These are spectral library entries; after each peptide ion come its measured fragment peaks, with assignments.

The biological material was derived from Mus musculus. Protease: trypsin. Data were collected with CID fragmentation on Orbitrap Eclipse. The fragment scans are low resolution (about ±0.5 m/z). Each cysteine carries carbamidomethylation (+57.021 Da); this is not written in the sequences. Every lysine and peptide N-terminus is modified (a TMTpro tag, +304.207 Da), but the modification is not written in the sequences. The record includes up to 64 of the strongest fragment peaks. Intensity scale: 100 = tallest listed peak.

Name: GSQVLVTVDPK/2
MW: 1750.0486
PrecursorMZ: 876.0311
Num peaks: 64
305.12 2
451.29 6 y1+
452.40 2 y1+ isotope
547.19 3
548.37 99 y2+
549.48 5
577.19 5 b3+
648.38 2
663.19 5 y3+
663.81 4
667.19 2
676.40 10 b4+
677.47 2 b4+ isotope
685.04 2
762.52 2
763.18 1
777.60 2
781.24 2
789.52 16 b5+
790.70 4 b5+ isotope
830.43 1
838.63 3
843.18 3
848.80 2
854.82 2
857.75 2
859.92 4
863.37 10 y5+
864.36 2 y5+ isotope
888.48 19 b6+
889.65 3 b6+ isotope
921.99 1
925.93 2
934.71 3
941.92 1
953.21 2
962.60 3 y6+
969.20 2
971.46 2 b7-H2O+
972.48 2
989.48 8 b7+
1016.56 2
1070.55 13 b8-H2O+
1071.60 2
1075.68 8 y7+
1088.61 5 b8+
1089.45 2 b8+ isotope
1103.66 2
1138.11 2
1174.55 2 y8+
1185.80 2
1186.62 2
1203.77 100 b9+
1204.81 10 b9+ isotope
1205.90 3
1226.17 2
1521.89 2
1529.96 1
1590.62 6
1591.90 3
1593.76 2
1594.75 3
1595.84 6
1596.78 3
Match probability: 0.99

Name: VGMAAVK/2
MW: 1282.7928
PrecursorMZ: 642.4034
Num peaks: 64
230.10 8
233.13 5
305.21 16
324.45 4
376.29 22 a1+
403.16 6
404.33 68 b1+
405.14 7 b1+ isotope
434.04 3
451.25 80 y1+
452.19 3 y1+ isotope
461.22 16 b2+
480.63 8
529.97 4
550.32 36 y2+
551.39 9 y2+ isotope
560.70 7
564.39 14 a3+
576.18 6
592.25 41 b3+
610.07 4
618.86 3
621.40 39 y3+
624.27 8
626.32 4
633.37 14 parent-H2O++
635.82 4
647.44 4
663.32 36 b4+
692.44 42 y4+
715.07 3
720.55 4
722.44 5
723.70 5
724.32 11
734.28 46 b5+
734.95 5
735.64 6
763.93 4
803.73 6
804.54 12
823.31 10 y5+
833.45 69 b6+
834.64 5 b6+ isotope
851.48 5
880.43 100 y6+
881.15 12
881.95 15
883.52 4
960.71 6
979.67 11
1051.61 8
1052.56 9
1054.54 19
1109.66 4
1122.66 52
1123.69 83
1124.63 38
1125.64 22
1126.65 48
1127.67 59
1128.67 81
1129.64 54
1130.60 8
Match probability: 0.99